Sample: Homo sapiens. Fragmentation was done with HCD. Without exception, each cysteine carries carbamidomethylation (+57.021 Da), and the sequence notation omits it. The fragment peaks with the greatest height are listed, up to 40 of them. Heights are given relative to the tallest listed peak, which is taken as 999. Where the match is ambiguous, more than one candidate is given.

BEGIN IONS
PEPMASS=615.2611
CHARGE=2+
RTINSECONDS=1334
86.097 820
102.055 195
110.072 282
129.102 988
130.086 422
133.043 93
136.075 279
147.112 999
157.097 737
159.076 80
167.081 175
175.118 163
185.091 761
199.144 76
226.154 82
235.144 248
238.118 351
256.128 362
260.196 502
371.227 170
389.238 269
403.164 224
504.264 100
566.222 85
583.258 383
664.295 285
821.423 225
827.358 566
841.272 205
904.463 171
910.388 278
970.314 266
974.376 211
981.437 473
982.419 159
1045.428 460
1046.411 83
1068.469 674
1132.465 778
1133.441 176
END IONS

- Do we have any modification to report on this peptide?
  Yes, the peptide bears oxidation on M4.

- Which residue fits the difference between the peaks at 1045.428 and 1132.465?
  The gap comes to 87.037. The residue that fits is serine (S), residue mass 87.032.

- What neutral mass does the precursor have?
  1228.508 Da = 2 × (m/z − 1.00728).

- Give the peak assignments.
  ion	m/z
imm. L/I	86.097
imm. E	102.055
y1-H2O	129.102
y1-NH3	130.086
imm. C(cam)	133.043
imm. Y	136.075
y1	147.112
a2	157.097
internal SA	159.076
b2-H2O	167.081
b2	185.091
b3-H2O	238.118
b3	256.128
y2	260.196
y3-H2O	371.227
y3	389.238
b4	403.164
y4	504.264
b5	566.222
precursor-CH4SO++	583.258
y5	664.295
y6	827.358
y7-CH4SO	910.388
b8	970.314
y8-CH4SO	981.437
y8	1045.428
y9-CH4SO	1068.469
y9	1132.465

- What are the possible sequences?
  1. PSAM[Oxidation]YCDELK | 0.99

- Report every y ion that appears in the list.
  y1, y2, y3, y4, y5, y6, y8 and y9.

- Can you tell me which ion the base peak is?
  m/z 147.112 is identified as y1, representing the last residue (K), charge 1+.

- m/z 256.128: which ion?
  Peak m/z 256.128 -> b3: the first 3 residues (PSA), charge 1+.

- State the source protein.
  Lumican (LUM, P51884), residues 48 to 57.